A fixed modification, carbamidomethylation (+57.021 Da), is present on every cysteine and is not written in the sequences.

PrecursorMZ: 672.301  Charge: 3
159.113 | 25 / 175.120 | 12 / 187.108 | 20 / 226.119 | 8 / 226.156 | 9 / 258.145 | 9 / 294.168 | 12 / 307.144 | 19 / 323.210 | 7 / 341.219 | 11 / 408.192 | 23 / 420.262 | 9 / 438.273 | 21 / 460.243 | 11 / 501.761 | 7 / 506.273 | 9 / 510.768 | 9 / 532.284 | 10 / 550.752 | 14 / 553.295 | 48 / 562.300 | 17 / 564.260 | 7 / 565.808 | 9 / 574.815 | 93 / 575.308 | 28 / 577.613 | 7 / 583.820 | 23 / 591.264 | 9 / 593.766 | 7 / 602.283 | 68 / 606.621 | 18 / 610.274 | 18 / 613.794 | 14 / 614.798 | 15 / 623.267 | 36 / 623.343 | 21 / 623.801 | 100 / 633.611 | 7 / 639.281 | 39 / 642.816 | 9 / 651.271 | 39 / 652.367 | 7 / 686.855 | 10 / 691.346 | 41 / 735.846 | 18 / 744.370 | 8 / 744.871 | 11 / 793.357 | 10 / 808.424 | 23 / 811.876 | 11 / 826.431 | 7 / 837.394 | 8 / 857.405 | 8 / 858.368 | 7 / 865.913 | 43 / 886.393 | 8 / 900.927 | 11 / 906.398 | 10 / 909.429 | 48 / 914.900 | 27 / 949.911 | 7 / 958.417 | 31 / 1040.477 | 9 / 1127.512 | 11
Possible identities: {"VSGGEDADKARAS[Phospho]PSVTCK": 0.99}
Chemical formula: C77H132N25O34PS
Explained intensity: 36%
Precursor neutral mass: 2013.881 Da
Order not fixed by the main ion series: G4-E5, A7-D8, K9-S13, P14-V16, C18-K19
Assigned peaks: y18-H3PO4(2+) at 909.43 | y17-H3PO4(2+) at 865.91 | y6 at 691.35 | y18(3+) at 639.28 | y18(2+) at 958.42 | y17(2+) at 914.90 | a2 at 159.11 | y3 at 408.19 | b2 at 187.11 | y2 at 307.14 | y17(3+) at 610.27 | y13(2+) at 735.85 | b13-H3PO4(2+) at 613.79 | y14-H3PO4(2+)+i at 744.87 | y14(2+) at 793.36 | y13-H3PO4(2+) at 686.86 | y11(2+) at 642.82 | y16(3+) at 591.26 | y14-H3PO4(2+) at 744.37 | y16-H3PO4(2+) at 837.39 | b3-H2O at 226.12 | y16(2+) at 886.39 | y18-NH3(2+) at 949.91

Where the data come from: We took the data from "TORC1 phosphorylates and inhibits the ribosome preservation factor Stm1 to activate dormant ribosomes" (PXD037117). Organisms in this study: Saccharomyces cerevisiae and Homo sapiens. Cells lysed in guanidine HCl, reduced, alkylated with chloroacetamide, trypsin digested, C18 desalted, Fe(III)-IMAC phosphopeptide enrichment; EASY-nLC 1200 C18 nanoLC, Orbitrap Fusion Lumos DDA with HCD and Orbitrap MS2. Recorded for this sample: extract: phosphopeptides (Fe(III)-IMAC enrichment). Instrument: Orbitrap Fusion Lumos.